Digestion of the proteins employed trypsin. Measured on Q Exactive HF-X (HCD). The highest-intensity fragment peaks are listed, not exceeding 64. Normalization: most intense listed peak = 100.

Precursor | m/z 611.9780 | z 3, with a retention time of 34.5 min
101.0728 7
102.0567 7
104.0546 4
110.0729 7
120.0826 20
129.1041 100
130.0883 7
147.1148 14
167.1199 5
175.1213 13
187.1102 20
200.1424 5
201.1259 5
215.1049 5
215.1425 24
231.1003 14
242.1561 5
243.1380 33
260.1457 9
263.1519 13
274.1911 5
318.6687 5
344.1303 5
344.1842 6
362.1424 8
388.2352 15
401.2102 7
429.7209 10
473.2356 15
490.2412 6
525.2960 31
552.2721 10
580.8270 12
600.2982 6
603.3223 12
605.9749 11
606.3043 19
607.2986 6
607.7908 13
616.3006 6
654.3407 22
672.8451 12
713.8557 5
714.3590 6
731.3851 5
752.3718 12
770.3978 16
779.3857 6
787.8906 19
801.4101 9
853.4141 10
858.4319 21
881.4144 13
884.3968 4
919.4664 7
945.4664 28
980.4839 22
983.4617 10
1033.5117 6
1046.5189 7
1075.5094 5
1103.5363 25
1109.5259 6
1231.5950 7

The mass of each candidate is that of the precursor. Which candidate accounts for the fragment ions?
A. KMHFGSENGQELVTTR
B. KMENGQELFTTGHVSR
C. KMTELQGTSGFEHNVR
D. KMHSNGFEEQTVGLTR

Final answer: C, KMTELQGTSGFEHNVR.

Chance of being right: 0.99
Assigned peaks: 525.30 is y4+, 945.47 is y8+, 1103.54 is y10+, 654.34 is y5+, 858.43 is y7+, 120.08 is immonium F, 606.30 is p-NH3+++, 787.89 is y14++, 770.40 is b7-H2O+, 388.24 is y3+, 473.24 is y8++, 231.10 is internal TE, 607.79 is y11-NH3++, 175.12 is y1+, 263.15 is y4++, 672.85 is y12++, 603.32 is b5+, 605.97 is p-H2O+++, 429.72 is y7++, 853.41 is y15++, 552.27 is y10++, 801.41 is y6+, 260.15 is b2+, 362.14 is internal MTE, 1231.60 is y11+, 110.07 is immonium H, 401.21 is y6++, 1046.52 is y9+, 101.07 is immonium Q, 102.06 is immonium E, 607.30 is y11-H2O++, 1033.51 is b10+, 344.18 is internal TEL, 714.36 is b6-NH3+, 616.30 is y11++, 779.39 is y14-NH3++, 490.24 is b4+, 274.19 is y2+, 344.13 is internal MTE-H2O, 318.67 is y5-H2O++, 731.39 is b6+, 104.05 is immonium M
Likely interfering peptide: IEVETQSTMGK, 2+, precursor 611.81. Ions: 147.11 is y1+, 243.14 is b2+, 752.37 is y7+, 881.41 is y8+, 980.48 is y9+, 1109.53 is y10+